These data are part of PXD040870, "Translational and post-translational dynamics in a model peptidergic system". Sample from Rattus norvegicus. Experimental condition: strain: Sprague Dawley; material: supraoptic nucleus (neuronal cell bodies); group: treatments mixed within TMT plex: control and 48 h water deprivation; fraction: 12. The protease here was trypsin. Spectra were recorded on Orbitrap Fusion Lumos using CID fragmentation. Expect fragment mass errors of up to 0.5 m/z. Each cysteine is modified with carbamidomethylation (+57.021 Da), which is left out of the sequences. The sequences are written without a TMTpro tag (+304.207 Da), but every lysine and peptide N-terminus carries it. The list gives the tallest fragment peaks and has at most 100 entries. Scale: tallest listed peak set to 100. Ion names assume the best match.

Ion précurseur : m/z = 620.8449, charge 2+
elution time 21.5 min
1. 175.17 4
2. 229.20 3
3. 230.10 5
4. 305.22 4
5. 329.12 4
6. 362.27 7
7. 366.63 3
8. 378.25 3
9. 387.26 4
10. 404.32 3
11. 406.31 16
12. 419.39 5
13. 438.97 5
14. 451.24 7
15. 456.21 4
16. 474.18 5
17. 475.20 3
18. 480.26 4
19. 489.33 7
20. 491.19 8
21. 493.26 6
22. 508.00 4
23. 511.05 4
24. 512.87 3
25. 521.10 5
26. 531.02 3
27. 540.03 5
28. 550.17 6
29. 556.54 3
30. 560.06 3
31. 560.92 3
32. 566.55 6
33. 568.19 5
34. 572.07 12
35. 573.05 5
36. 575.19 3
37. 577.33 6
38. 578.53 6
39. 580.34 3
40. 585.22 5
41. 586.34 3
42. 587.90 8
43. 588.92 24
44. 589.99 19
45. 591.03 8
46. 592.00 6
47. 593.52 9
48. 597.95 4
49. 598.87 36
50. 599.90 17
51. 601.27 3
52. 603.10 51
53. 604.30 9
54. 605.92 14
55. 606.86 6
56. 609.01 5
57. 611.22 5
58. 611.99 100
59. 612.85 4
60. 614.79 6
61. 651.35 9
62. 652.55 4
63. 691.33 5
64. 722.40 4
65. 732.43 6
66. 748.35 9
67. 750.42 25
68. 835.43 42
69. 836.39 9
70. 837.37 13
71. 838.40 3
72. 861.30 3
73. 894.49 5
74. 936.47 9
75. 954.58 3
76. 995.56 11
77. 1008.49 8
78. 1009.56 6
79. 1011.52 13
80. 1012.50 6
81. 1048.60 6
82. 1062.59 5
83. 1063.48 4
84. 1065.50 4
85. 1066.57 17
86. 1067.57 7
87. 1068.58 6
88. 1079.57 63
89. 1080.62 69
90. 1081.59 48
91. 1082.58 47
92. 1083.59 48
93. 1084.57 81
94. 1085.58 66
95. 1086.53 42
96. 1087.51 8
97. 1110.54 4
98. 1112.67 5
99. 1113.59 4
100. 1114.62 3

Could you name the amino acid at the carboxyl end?
Arginine, symbol R.

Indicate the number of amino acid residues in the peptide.
The peptide is 10 residues long.

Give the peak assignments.
611.99 p-18(2+)
835.43 y9
750.42 b5
1066.57 b9
406.31 b1
837.37 b6
995.56 b8
651.35 b4
836.39 y9 M+1
748.35 y8
491.19 y5
1067.57 b9 M+1
493.26 b2
1048.60 b9-18
732.43 b5-18
691.33 y7
894.49 b7
474.18 y5-17
652.55 b4 M+1
175.17 y1
722.40 a5
404.32 y4
838.40 b6 M+1
378.25 a1

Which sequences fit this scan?
TSGTVSGTAR (99%)

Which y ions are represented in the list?
y1, y4, y5, y7, y8 and y9.